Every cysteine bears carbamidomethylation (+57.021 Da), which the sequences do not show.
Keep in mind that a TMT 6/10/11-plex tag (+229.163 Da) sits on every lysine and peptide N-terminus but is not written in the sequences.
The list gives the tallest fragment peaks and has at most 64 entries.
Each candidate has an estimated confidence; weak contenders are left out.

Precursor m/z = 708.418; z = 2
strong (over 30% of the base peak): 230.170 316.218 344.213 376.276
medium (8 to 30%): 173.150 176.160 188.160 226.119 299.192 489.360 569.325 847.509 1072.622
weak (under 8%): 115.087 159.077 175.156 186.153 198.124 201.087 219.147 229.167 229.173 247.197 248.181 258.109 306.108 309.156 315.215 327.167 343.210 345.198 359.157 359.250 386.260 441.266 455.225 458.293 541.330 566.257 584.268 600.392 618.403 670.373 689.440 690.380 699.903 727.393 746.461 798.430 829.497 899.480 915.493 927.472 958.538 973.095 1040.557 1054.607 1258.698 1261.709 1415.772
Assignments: y1 +K 376.276; y2 +I 489.360; y3 +E 618.403; y4 +A 689.440; y5 +G 746.461; y6 +T 847.509; y8 +PQ 1072.622; b1 +N 344.213; b2 +P 441.266; b3 +Q 569.325; b4 +T 670.373; b5 +G 727.393; b6 +A 798.430; b7 +E 927.472; b8 +I 1040.557; y1-NH3 359.250; y3-H2O 600.392; y6-H2O 829.497; y7-NH3 958.538; y8-H2O 1054.607; a1 316.218; a3 541.330; a7 899.480; precursor-NH3²⁺ 699.903; internal TG 159.077; internal PQ-CO 198.124; internal AE 201.087; internal PQ 226.119; internal GAE 258.109; internal PQT-H2O 309.156; internal PQT 327.167; internal TGAE 359.157; internal PQTGA 455.225; internal PQTGAE 584.268; cleaved tag 230.170
ID: NPQTGAEIK
Confidence: very strong
Elemental formula: C56[13C]8H108N14[15N]2O19 | Monoisotopic mass: 1414.8186 Da | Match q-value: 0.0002 | Neutral mass: 1414.821 Da | Residues whose order the peaks leave open: none

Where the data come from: Proteolysis: trypsin. The fragmentation method was HCD, and the measurements were made on Q Exactive HF.